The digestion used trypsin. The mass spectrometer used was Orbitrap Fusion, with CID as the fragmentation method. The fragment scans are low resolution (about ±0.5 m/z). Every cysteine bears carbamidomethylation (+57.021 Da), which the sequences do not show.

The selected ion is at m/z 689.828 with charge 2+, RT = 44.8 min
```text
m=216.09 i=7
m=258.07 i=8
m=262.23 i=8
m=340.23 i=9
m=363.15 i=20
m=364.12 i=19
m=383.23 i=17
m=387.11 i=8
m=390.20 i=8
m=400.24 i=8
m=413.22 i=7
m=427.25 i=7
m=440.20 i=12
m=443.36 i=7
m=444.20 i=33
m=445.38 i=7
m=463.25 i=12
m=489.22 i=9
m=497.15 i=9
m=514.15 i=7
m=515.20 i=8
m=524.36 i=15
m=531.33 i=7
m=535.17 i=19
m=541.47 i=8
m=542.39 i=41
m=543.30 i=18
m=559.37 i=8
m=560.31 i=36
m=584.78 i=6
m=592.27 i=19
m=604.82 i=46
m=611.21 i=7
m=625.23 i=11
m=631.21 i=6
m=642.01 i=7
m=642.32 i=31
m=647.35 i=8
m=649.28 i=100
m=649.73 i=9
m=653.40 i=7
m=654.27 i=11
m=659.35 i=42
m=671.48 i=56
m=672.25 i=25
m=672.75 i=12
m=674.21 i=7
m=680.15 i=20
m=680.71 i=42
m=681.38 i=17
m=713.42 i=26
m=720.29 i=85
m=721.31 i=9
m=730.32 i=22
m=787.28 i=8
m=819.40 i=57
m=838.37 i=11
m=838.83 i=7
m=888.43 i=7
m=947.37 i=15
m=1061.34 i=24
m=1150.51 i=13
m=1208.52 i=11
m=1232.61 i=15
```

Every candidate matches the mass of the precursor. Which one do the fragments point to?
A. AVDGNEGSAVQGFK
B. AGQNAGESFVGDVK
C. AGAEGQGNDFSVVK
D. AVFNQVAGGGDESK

Select D (AVFNQVAGGGDESK).

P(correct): 99%
Labelled peaks: 216.09 (y2-H2O); 363.15 (y3); 531.33 (y11++); 535.17 (y5); 542.39 (b5-H2O); 560.31 (b5); 592.27 (y6); 604.82 (y12++); 631.21 (y7-H2O); 642.32 (b6-NH3); 649.28 (y7); 654.27 (y13++); 659.35 (b6); 680.71 (parent-H2O++); 713.42 (b7-NH3); 720.29 (y8); 721.31 (y8 isotope); 730.32 (b7); 787.28 (b8); 819.40 (y9); 947.37 (y10); 1061.34 (y11); 1208.52 (y12); 1232.61 (b13)